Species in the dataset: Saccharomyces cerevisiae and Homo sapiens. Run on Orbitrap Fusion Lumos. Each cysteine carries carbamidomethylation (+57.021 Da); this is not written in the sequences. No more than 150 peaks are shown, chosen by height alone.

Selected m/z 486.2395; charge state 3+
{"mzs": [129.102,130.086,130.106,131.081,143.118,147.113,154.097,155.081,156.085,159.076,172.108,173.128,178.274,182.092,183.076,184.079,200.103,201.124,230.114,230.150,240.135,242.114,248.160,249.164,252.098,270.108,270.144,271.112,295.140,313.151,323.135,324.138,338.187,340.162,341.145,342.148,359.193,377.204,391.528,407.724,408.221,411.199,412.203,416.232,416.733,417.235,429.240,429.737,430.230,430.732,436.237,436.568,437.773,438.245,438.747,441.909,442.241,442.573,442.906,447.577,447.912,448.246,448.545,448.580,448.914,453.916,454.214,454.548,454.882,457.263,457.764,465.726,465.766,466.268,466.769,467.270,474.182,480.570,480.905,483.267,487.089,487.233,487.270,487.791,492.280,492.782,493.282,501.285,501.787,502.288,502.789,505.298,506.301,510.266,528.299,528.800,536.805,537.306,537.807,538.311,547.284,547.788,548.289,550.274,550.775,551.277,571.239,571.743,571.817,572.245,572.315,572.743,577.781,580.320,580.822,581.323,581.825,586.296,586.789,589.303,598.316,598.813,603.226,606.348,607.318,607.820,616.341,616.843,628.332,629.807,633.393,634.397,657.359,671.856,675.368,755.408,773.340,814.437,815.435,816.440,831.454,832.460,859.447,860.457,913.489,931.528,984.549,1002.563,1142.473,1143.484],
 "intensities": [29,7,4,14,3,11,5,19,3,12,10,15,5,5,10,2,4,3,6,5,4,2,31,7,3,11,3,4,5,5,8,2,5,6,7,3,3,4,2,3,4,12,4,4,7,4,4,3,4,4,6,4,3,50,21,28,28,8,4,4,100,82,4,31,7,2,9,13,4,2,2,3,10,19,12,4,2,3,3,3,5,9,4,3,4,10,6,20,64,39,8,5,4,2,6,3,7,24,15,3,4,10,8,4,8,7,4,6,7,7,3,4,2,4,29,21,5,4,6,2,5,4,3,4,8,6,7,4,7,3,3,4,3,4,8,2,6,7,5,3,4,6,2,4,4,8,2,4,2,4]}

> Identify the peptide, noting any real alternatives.
QASAAVS[Phospho]EKKETK (confident)

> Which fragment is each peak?
y1-H2O = 129.102, y1-NH3 = 130.086, y1-H2O isotope = 130.106, y1 = 147.113, a2 = 172.108, b2-H2O = 182.092, b2-NH3 = 183.076, b2-NH3 isotope = 184.079, b2 = 200.103, internal ASA = 230.114, y2-H2O = 230.150, y2 = 248.160, y2 isotope = 249.164, b3-NH3 = 270.108, b3-NH3 isotope = 271.112, b4-H2O = 340.162, b4-NH3 = 341.145, b4-NH3 isotope = 342.148, y3-H2O = 359.193, y3 = 377.204, b5-H2O = 411.199, b5-H2O isotope = 412.203, y7-H3PO4 2+ = 416.232, y8-H3PO4 2+ = 465.766, y9-H3PO4 2+ = 501.285, y4 = 505.298, b6-H2O = 510.266, y10-H3PO4 2+ = 536.805, y9 2+ = 550.274, y11-H3PO4 2+ = 580.320, y5 = 633.393, y7-H3PO4 = 831.454

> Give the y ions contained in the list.
y1, y2, y3, y4, y5 and y9.

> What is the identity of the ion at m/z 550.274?
m/z 550.274: y9 2+, the last 9 residues (AVSEKKETK), charge 2+.

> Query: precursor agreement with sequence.
The deviation from the calculated m/z of 486.2396 is -0.3 ppm.